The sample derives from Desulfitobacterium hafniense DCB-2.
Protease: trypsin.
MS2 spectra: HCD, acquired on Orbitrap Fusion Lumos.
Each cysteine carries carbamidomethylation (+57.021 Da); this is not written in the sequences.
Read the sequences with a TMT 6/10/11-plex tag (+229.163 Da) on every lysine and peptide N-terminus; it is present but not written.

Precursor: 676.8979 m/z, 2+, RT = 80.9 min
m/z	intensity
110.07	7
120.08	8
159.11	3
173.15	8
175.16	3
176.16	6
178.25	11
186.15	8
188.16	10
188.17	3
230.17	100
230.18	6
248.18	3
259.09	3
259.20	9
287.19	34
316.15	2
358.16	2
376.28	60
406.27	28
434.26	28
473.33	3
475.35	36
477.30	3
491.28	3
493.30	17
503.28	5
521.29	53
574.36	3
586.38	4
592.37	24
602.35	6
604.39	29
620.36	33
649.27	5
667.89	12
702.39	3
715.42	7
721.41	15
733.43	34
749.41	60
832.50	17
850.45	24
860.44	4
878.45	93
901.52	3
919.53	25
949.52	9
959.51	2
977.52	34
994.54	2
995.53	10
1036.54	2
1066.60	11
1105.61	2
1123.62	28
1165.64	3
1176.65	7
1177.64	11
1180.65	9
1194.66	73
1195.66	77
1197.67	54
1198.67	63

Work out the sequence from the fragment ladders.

Precursor record: m/z 676.8979 | charge 2+ | neutral mass 1351.781 Da.

Starting from water plus a proton (19.018), the y series reads from the C-terminus:
y1 376.28: +357.26 = K(+229.16)
y2 475.35: +99.07 = V
y3 604.39: +129.04 = E
y4 733.43: +129.04 = E
y5 832.50: +99.07 = V
y6 919.53: +87.03 = S
y7 1066.60: +147.07 = F
From the final y ion to the full peptide (MH+): 286.19 = G with the terminal +229.16

b ladder as read from the N-terminus, with a proton (1.007) as the base:
b1 287.19: +286.18 = G with the terminal +229.16
b2 434.26: +147.07 = F
b3 521.29: +87.03 = S
b4 620.36: +99.07 = V
b5 749.41: +129.05 = E
b6 878.45: +129.04 = E
b7 977.52: +99.07 = V
From the last b ion to the whole peptide (MH+ - H2O): 357.26 = K(+229.16)

The peptide GFSVEEVK is the match, with a theoretical mass of 1351.775 Da.

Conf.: 99%
Interpreted peaks: immonium F at 120.08, cleaved tag at 230.17, int. EE at 259.09, a_1 at 259.20, b_1 at 287.19, int. SVE at 316.15, int. VEE at 358.16, y_1 at 376.28, a_2 at 406.27, b_2 at 434.26, y_2 at 475.35, a_3 at 493.30, b_3-H2O at 503.28, b_3 at 521.29, y_3-H2O at 586.38, a_4 at 592.37, b_4-H2O at 602.35, y_3 at 604.39, b_4 at 620.36, prec-H2O++ at 667.89, y_4-H2O at 715.42, a_5 at 721.41, y_4 at 733.43, b_5 at 749.41, y_5 at 832.50, a_6 at 850.45, b_6-H2O at 860.44, b_6 at 878.45, y_6-H2O at 901.52, y_6 at 919.53, a_7 at 949.52, b_7-H2O at 959.51, b_7 at 977.52, y_7 at 1066.60